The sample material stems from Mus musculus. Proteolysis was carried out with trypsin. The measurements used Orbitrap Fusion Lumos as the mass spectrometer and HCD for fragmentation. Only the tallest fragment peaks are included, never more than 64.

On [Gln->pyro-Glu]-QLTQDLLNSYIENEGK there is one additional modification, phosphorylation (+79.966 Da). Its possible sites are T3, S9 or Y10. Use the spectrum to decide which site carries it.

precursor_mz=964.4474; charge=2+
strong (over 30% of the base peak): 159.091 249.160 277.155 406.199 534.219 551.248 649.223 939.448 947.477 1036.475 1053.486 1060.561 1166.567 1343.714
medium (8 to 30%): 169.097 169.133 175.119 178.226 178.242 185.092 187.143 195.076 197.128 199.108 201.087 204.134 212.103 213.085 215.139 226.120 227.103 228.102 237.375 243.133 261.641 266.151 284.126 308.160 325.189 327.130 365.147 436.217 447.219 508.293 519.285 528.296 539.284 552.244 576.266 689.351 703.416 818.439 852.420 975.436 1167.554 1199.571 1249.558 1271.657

The fragment evidence, b5 at 649.223, y8 at 939.448 and y9 at 1053.486, agrees with T3 but not with S9. Supporting ion data: b5 at 649.223, y8 at 939.448 and y9 at 1053.486. Fit: T3, not Y10. Site assignment: T3 ([Gln->pyro-Glu]-QLT[Phospho]QDLLNSYIENEGK).

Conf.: 0.90
Fragment ions:
y2: 204.134
y4: 447.219
y5: 576.266
y6: 689.351
y7: 852.420
y8: 939.448
y9: 1053.486
y10: 1166.567
b5: 649.223
y9-NH3: 1036.475
b3-H3PO4: 308.160
b4-H3PO4: 436.217
b5-H3PO4: 551.248
a2: 197.128
internal NSY: 365.147
internal YIE: 406.199